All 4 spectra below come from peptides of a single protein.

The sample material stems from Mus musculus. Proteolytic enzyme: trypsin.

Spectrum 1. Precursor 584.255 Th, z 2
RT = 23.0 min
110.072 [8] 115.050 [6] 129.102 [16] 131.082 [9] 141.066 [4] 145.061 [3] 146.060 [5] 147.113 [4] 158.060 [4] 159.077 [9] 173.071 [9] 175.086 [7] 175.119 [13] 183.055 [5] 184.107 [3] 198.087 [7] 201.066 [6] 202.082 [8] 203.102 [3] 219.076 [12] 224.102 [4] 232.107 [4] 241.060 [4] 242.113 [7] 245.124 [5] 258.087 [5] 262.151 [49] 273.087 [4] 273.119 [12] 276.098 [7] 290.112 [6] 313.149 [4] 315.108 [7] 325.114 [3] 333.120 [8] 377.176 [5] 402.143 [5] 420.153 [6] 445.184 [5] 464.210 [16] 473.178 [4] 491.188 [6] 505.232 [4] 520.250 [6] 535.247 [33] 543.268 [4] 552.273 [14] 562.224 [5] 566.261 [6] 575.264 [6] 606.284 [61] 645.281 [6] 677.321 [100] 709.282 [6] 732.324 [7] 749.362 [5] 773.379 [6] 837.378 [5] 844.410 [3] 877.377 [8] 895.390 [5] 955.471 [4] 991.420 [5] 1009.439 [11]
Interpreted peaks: {"y1 +R": 175.119, "y2 +S": 262.151, "y3 +D": 377.176, "y4 +S": 464.210, "y5 +A": 535.247, "y6 +A": 606.284, "y7 +A": 677.321, "y8 +W[Dioxidation]": 895.390, "y10 +GG": 1009.439, "b2 +AS": 159.077, "b4 +GG": 273.119, "b5 +W[Dioxidation]": 491.188, "b6 +A": 562.224, "y2-NH3": 245.124, "y8-H2O": 877.377, "y10-H2O": 991.420, "b2-H2O": 141.066, "b3-H2O": 198.087, "b5-H2O": 473.178, "a2": 131.082, "internal GG": 115.050, "internal SG": 145.061, "internal SGG": 202.082, "internal GW[Dioxidation]": 276.098, "internal W[Dioxidation]A": 290.112, "internal GGW[Dioxidation]": 333.120, "internal SGGW[Dioxidation]": 420.153}
Rank 1: ASGGW[Dioxidation]AAASDSR (highly likely)

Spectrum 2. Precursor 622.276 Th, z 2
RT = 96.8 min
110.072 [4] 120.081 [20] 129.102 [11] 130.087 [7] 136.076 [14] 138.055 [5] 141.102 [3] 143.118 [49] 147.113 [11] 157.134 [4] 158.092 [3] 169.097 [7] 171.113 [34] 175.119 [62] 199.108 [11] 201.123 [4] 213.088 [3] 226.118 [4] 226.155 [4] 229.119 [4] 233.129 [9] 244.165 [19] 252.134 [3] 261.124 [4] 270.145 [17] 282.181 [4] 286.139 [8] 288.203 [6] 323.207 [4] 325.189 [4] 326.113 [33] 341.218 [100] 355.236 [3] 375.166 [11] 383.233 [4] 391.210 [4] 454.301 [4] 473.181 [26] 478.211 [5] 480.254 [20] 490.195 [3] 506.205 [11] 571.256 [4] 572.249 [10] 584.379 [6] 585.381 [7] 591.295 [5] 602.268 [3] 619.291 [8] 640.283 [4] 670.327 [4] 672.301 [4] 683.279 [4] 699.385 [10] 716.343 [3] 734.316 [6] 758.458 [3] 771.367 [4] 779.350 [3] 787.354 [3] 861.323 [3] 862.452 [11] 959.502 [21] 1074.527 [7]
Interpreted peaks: {"y1 +R": 175.119, "y2 +C[Trioxidation]": 326.113, "y3 +F": 473.181, "y4 +V": 572.249, "y6 +C[Carbamidomethyl]E": 861.323, "b2 +TP": 199.108, "b3 +A": 270.145, "b4 +L": 383.233, "b6 +C[Carbamidomethyl]E": 672.301, "b7 +V": 771.367, "y1-NH3": 158.092, "y5-H2O": 683.279, "b3-H2O": 252.134, "a2": 171.113, "a4": 355.236, "internal PAL": 282.181, "internal PALC[Carbamidomethyl]E": 571.256, "internal PALC[Carbamidomethyl]EV": 670.327, "imm F": 120.081}
Rank 1: TPALC[Carbamidomethyl]EVFC[Trioxidation]R (highly likely)

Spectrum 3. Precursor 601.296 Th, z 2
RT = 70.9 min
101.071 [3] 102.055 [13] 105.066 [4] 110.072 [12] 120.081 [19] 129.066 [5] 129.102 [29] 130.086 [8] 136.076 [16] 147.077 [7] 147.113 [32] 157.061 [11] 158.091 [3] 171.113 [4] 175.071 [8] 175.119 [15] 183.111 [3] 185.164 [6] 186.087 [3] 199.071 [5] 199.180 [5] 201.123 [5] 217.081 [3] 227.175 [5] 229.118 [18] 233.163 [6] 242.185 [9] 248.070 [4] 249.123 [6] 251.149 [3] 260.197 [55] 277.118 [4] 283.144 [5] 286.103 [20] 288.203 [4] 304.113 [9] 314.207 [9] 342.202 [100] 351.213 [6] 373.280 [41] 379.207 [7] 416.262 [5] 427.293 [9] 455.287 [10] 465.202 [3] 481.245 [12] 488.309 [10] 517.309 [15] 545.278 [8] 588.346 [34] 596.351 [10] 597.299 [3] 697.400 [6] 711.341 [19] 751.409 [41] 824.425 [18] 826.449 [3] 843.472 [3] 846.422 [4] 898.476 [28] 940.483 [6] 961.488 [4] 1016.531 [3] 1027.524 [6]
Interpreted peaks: {"y1 +R": 175.119, "y2 +L": 288.203, "y3 +Q": 416.262, "y4 +T": 517.309, "y5 +A": 588.346, "y6 +Y": 751.409, "y7 +F": 898.476, "y8 +E": 1027.524, "b2 +SS": 175.071, "b3 +E": 304.113, "y1-NH3": 158.091, "b2-H2O": 157.061, "b3-H2O": 286.103, "a2": 147.077, "imm Q": 101.071, "imm E": 102.055, "imm F": 120.081, "imm Y": 136.076}
Rank 1: SSEFYATQLR (almost certain)

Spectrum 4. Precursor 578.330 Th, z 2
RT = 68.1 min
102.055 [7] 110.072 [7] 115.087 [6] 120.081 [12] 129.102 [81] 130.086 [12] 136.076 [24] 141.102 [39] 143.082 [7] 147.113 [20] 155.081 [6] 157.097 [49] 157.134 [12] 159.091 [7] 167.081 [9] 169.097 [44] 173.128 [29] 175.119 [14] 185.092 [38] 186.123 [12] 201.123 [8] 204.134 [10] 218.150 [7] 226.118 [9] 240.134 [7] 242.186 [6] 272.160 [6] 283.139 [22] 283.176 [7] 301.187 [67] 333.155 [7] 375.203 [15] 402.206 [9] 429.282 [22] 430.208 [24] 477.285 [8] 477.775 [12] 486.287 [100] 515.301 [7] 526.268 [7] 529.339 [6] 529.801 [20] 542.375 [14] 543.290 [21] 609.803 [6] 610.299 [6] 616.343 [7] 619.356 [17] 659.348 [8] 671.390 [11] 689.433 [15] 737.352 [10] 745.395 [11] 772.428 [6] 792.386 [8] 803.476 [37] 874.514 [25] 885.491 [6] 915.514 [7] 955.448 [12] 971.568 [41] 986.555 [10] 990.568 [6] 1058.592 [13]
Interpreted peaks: {"y1 +K": 147.113, "y2 +G": 204.134, "y3 +P": 301.187, "y4 +K": 429.282, "y6 +FI": 689.433, "y7 +N": 803.476, "y8 +A": 874.514, "y9 +P": 971.568, "y9++": 486.287, "y10 +S": 1058.592, "y10++": 529.801, "b2 +PS": 185.092, "y1-H2O": 129.102, "y1-NH3": 130.086, "y2-H2O": 186.123, "y3-H2O": 283.176, "y9-NH3++": 477.775, "b2-H2O": 167.081, "a2": 157.097, "internal PA-CO": 141.102, "internal PG": 155.081, "internal PA": 169.097, "internal IK": 242.186, "internal PAN": 283.139, "internal ANF": 333.155, "internal NFI": 375.203, "internal PANF": 430.208, "internal PANFI": 543.290, "internal PANFIK": 671.390, "imm F": 120.081}
Rank 1: PSPANFIKPGK (almost certain)

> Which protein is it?
Glutathione hydrolase 1 proenzyme (Ggt1, Q60928).

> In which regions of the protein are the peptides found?
TPALCEVFCR (187-196), SSEFYATQLR (345-354), PSPANFIKPGK (436-446), ASGGWAAASDSR (549-560).

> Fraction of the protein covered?
Coverage 8% (43/568 residues).